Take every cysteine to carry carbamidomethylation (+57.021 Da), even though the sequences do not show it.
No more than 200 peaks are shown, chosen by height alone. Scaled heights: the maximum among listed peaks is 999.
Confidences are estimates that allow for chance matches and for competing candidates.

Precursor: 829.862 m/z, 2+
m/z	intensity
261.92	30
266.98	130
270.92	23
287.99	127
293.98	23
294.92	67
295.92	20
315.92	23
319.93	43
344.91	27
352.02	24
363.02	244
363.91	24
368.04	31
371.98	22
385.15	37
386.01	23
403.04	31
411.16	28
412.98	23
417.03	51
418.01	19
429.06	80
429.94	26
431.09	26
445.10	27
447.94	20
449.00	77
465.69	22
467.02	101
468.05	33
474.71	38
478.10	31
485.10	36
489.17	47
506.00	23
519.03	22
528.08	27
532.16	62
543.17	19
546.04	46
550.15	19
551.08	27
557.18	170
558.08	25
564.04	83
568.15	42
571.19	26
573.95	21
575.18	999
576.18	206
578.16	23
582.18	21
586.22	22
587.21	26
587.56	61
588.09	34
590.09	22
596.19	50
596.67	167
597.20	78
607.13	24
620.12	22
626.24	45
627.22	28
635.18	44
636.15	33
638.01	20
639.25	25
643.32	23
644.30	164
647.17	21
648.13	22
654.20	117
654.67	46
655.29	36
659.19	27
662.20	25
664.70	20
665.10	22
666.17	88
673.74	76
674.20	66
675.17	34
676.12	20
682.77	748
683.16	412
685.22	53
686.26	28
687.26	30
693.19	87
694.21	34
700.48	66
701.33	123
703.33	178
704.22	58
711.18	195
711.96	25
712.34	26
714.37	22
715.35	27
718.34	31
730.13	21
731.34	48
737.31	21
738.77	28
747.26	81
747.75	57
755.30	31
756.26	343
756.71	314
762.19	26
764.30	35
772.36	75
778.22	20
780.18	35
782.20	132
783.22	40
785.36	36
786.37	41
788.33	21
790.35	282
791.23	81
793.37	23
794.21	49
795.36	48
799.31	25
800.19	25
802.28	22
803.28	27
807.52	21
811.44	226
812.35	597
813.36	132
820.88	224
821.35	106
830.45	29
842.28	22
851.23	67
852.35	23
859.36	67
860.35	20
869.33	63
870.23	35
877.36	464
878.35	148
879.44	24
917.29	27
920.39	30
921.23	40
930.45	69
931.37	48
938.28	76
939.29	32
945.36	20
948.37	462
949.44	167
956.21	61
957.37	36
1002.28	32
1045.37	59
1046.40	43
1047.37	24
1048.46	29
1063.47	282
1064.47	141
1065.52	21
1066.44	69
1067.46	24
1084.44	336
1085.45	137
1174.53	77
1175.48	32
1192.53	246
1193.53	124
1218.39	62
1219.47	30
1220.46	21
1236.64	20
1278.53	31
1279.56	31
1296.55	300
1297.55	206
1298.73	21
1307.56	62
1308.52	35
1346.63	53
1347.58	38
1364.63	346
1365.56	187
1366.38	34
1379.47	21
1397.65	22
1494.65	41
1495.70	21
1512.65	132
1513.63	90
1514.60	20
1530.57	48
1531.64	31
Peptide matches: {"FFGDEDASSKPDTDK": "very strong, 99%"}
Modified residues: none | Bonds covered: 14 of 14 | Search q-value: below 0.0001 | Observed mass: 1657.709 Da | Order not shown by the fragments: none
Ions assigned:
mz,ion
575.18,y5+
682.77,y13++
877.36,y8+
948.37,y9+
1364.63,y13+
756.26,y14++
1084.44,b10+
1296.55,b12+
790.35,y7+
1063.47,y10+
1192.53,y11+
363.02,y3+
820.88,precursor-H2O++
576.18,y5+ M+1
1297.55,b12+ M+1
711.18,b6+
1365.56,y13+ M+1
703.33,y6+
557.18,y5-H2O+
949.44,y9+ M+1
596.67,y11++
878.35,y8+ M+1
1064.47,y10+ M+1
1085.45,b10+ M+1
1512.65,b14+
782.20,b7+
266.98,a2+
1193.53,y11+ M+1
654.20,y12++
467.02,b4+
1513.63,b14+ M+1
693.19,b6-H2O+
791.23,y7+ M+1
747.26,y14-H2O++
1174.53,y11-H2O+
938.28,b9-H2O+
772.36,y7-H2O+
930.45,y9-H2O+
1066.44,b10-H2O+
859.36,y8-H2O+
869.33,b8+
1307.56,y12+
704.22,y6+ M+1
596.19,b5+
783.22,b7+ M+1
764.30,b7-H2O+
870.23,b8+ M+1
1308.52,y12+ M+1
694.21,b6-H2O+ M+1
468.05,b4+ M+1
939.29,b9-H2O+ M+1
478.10,y4+
1278.53,b12-H2O+
558.08,y5-H2O+ M+1
363.91,y3+ M+1
578.16,b5-H2O+
1397.65,b13+

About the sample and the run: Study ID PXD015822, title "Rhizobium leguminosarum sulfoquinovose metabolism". Species: Rhizobium cf. leguminosarum. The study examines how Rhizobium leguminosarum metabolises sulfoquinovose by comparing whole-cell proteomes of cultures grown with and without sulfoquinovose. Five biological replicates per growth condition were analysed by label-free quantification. Sample details: material: whole cell lysate; treatment: sulfoquinovose. Proteins were proteolysed with trypsin. Instrument = LTQ Orbitrap Elite; fragmentation = CID. Fragments were measured at unit resolution, so match them within 0.5 m/z.